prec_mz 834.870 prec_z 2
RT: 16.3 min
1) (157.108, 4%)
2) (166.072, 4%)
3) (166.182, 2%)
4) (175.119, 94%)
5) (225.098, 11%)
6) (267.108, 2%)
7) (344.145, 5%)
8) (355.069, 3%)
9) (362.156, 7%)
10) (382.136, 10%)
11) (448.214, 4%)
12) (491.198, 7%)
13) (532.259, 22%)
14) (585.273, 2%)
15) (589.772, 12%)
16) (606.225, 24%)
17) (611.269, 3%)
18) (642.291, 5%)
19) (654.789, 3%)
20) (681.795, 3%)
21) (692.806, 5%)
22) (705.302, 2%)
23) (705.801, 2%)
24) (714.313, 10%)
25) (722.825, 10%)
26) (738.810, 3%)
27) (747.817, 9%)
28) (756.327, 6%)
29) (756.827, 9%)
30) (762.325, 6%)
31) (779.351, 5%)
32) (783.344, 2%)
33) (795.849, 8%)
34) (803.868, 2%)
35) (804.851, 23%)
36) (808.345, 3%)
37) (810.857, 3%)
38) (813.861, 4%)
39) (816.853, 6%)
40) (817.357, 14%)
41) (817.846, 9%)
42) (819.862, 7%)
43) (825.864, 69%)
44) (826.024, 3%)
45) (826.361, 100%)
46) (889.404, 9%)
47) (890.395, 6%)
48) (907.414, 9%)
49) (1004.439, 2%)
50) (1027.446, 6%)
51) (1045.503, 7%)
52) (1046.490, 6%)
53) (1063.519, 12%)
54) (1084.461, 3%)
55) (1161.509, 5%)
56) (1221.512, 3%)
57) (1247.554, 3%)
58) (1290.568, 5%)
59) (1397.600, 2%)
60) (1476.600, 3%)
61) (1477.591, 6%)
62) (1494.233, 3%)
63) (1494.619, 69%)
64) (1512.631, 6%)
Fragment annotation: y1 +R (175.119) | y4 +SAD (448.214) | y5 +H (585.273) | y6 +G (642.291) | y7 +H (779.351) | y9 +AG (907.414) | y10 +R (1063.519) | y10(2+) (532.259) | y11(2+) +D (589.772) | y13(2+) +HE (722.825) | b2 +SH (225.098) | b3 +H (362.156) | b4 +E (491.198) | b5 +D (606.225) | b6 +R (762.325) | b8 +AG (890.395) | b9 +H (1027.446) | b10 +G (1084.461) | b11 +H (1221.512) | b11(2+) (611.269) | b12(2+) +S (654.789) | b14 +AD (1494.619) | b14(2+) (747.817) | y1-18 (157.108) | y9-18 (889.404) | y10-18 (1045.503) | y10-17 (1046.490) | y11-17 (1161.509) | y13-17(2+) (714.313) | b3-18 (344.145) | b13-17(2+) (681.795) | b14-18 (1476.600) | b14-17 (1477.591) | b14-18(2+) (738.810) | precursor-18(2+) (825.864) | precursor-17(2+) (826.361) | int. HE (267.108) | int. HED (382.136)
Assignment: SHHEDRAGHGHSADR 99%
Modified residues: none; Chemical formula: C65H97N29O24; Bonds covered: 11 of 14; Source protein: Filaggrin (FLG, P20930); Location: 3256-3270; Organism: Homo sapiens; Precursor neutral mass: 1667.725 Da; Order not fixed by the main ion series: S1-H2, A7-G8, A13-D14

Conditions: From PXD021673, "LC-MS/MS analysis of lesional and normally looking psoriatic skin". Sample organism: Homo sapiens. Sample details: material: healthy skin; clinical group: healthy volunteer. Proteolysis: trypsin. Instrument used: Q Exactive. Fragmentation used: HCD.